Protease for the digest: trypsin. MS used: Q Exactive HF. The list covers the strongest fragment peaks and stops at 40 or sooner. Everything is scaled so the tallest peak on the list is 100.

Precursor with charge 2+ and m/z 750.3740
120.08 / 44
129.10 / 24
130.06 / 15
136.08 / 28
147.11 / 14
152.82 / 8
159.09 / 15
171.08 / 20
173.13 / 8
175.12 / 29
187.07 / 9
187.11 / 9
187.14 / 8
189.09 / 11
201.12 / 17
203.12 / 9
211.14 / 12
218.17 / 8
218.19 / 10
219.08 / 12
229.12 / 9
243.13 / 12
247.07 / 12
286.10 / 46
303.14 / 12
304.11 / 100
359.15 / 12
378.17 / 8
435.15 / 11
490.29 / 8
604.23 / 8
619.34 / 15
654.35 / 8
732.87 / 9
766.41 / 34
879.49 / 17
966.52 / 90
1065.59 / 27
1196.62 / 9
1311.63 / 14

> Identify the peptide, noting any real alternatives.
TSDMVSLFETTIR - confident, 99%

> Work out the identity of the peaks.
- y1, 175.12
- y4, 490.29
- y5, 619.34
- y6, 766.41
- y7, 879.49
- y8, 966.52
- y9, 1065.59
- y10, 1196.62
- b2, 189.09
- b3, 304.11
- b4, 435.15
- b2-H2O, 171.08
- b3-H2O, 286.10
- internal SL-CO, 173.13
- internal VS, 187.11
- internal SL, 201.12
- internal DM-CO, 219.08
- internal DM, 247.07
- internal FET, 378.17
- Imm-F, 120.08

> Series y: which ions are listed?
y1, y4, y5, y6, y7, y8, y9 and y10.